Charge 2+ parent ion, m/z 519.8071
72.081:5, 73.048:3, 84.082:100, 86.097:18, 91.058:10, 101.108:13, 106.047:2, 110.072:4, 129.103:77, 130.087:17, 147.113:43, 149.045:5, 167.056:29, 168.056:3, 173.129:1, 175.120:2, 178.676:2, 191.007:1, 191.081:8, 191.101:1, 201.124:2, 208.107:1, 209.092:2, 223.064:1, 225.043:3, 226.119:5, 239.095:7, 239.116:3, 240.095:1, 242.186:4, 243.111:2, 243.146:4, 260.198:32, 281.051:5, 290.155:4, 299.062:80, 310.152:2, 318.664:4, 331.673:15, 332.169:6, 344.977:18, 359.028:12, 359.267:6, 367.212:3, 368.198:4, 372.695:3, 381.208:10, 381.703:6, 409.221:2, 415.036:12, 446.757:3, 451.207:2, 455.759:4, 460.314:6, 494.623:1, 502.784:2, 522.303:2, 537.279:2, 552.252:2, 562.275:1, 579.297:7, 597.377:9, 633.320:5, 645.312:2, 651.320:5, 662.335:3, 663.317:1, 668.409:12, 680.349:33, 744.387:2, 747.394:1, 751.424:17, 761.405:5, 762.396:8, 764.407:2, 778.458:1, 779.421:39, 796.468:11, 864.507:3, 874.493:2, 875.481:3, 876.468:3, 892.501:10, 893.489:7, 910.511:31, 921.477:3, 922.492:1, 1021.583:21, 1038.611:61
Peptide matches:
#1 KNQAHTVIK 99%
Modifications: none | Bond coverage: 8 of 8 | Protein match: Translation initiation factor IF-3 (infC, A0ABY3ZBD8) | Residues the ladder does not order: none
Peak assignments:
- y1, 147.113
- y2, 260.198
- y3, 359.267
- y4, 460.314
- y5, 597.377
- y6, 668.409
- y7, 796.468
- y8, 910.511
- y8^2, 455.759
- b2, 243.146
- b5, 579.297
- b5^2, 290.155
- b6, 680.349
- b7, 779.421
- b8, 892.501
- b8^2, 446.757
- y1-18, 129.103
- y1-17, 130.087
- y2-18, 242.186
- y7-18, 778.458
- y8-17, 893.489
- b2-17, 226.119
- b5-17, 562.275
- b6-18, 662.335
- b6-17, 663.317
- b6-18^2, 331.673
- b6-17^2, 332.169
- b7-18, 761.405
- b7-17, 762.396
- b7-18^2, 381.208
- b7-17^2, 381.703
- b8-18, 874.493
- b8-17, 875.481
- a1, 101.108
- a7, 751.424
- a8, 864.507
- precursor, 1038.611
- int(TV-28), 173.129
- int(TV), 201.124
- int(HT), 239.116
- int(NQ), 243.111
- int(AHT), 310.152
- int(AHTV), 409.221
- int(NQAH), 451.207
- immonium V, 72.081
- immonium K-17, 84.082
- immonium L/I, 86.097
- immonium H, 110.072

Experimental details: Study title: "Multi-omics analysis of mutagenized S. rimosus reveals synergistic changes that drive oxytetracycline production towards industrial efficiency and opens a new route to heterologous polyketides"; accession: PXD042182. Source species: Streptomyces rimosus subsp. rimosus. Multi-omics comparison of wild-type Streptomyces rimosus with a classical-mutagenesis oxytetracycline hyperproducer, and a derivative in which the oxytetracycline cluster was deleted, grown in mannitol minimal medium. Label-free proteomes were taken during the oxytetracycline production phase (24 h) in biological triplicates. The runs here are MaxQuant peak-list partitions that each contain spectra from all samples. Recorded for this sample: material: cells. The peptides come from proteins digested with trypsin. Which instrument? Q Exactive HF. Peaks come from MaxQuant's processed lists, in which most multiply charged fragments are given as 1+.